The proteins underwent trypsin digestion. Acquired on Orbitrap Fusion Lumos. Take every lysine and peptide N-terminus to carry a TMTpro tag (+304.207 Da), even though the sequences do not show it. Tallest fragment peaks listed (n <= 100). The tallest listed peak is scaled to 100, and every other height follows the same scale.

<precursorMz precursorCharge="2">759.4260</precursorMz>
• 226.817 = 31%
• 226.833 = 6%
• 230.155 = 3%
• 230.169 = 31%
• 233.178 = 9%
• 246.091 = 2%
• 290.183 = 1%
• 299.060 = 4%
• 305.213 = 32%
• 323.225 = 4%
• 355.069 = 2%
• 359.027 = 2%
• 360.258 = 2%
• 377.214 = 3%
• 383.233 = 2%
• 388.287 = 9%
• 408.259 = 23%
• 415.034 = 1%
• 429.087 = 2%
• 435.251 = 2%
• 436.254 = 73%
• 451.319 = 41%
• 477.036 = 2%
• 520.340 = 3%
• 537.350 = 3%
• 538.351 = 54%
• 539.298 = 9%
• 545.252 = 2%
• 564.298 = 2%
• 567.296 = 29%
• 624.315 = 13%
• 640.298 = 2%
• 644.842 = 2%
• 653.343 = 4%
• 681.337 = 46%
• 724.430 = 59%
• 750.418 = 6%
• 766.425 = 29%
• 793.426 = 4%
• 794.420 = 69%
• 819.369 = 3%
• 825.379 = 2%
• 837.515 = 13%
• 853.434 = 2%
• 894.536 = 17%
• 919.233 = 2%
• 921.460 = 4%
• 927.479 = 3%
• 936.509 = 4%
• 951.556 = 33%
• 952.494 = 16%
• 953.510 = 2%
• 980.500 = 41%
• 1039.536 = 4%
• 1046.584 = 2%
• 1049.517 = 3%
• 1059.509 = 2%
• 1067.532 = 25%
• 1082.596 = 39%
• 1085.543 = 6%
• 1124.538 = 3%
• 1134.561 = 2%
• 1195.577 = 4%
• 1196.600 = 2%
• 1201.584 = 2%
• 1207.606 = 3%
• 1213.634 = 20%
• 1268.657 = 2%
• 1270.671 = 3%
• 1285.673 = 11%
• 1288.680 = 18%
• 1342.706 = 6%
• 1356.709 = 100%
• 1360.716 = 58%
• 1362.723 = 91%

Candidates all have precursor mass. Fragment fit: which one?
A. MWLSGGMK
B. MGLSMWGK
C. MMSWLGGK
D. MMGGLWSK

D (MMGGLWSK). b and y ions matched in the spectrum: 5 for A, 4 for B, 6 for C and 14 for D.

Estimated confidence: very high, 99%
Fragment matches: 246.091 -> int MGG; 305.213 -> tag ion; 408.259 -> a1; 436.254 -> b1; 451.319 -> y1; 520.340 -> y2-H2O; 538.351 -> y2; 539.298 -> a2; 567.296 -> b2; 624.315 -> b3; 653.343 -> a4; 681.337 -> b4; 724.430 -> y3; 750.418 -> precursor-H2O++; 766.425 -> a5; 794.420 -> b5; 837.515 -> y4; 894.536 -> y5; 951.556 -> y6; 980.500 -> b6; 1039.536 -> a7; 1049.517 -> b7-H2O; 1067.532 -> b7; 1082.596 -> y7